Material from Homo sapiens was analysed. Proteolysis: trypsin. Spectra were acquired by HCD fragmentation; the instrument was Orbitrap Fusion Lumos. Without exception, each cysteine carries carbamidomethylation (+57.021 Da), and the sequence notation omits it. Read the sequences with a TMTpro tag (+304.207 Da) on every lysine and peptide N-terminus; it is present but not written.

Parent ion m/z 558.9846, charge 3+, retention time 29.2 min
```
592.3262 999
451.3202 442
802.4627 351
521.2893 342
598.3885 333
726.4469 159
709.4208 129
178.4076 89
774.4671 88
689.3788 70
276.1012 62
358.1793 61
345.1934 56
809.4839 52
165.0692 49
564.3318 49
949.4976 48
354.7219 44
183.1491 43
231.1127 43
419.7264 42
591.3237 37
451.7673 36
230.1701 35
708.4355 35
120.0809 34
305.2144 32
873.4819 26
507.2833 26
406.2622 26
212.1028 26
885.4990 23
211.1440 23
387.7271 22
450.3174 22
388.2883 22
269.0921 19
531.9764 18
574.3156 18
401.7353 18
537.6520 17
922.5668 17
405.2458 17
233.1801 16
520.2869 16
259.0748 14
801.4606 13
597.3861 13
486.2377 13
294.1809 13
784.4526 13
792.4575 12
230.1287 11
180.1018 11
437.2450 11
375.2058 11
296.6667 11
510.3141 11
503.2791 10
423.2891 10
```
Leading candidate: TDAPLM[Oxidation]QFK 99%
Modified residues: oxidation on M6 | Calculated monoisotopic mass: 1673.9308 Da | Error: +0.7 ppm | Intensity explained: 82% | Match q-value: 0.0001 | Source protein: tRNA (guanine(27)-N(2))-dimethyltransferase (TRMT1L, Q7Z2T5) | Protein positions: 677-685 | Species: Homo sapiens | Observed mass: 1673.932 Da | Order not fixed by the main ion series: none
What each peak is: 451.3202 y(1), 598.3885 y(2), 726.4469 y(3), 873.4819 y(4), 437.2450 y(4)^2, 406.2622 b(1), 521.2893 b(2), 592.3262 b(3), 689.3788 b(4), 802.4627 b(5), 949.4976 b(6), 708.4355 y(3)-18, 709.4208 y(3)-17, 809.4839 y(4)-64, 405.2458 y(4)-64^2, 922.5668 y(5)-64, 503.2791 b(2)-18, 574.3156 b(3)-18, 784.4526 b(5)-18, 885.4990 b(6)-64, 564.3318 a(3), 774.4671 a(5), 537.6520 precursor-64^3, 183.1491 int PL-28, 211.1440 int PL, 276.1012 int M[Oxidation]Q, 358.1793 int PLM[Oxidation], 486.2377 int PLM[Oxidation]Q, 120.0809 imm(F), 305.2144 tag ion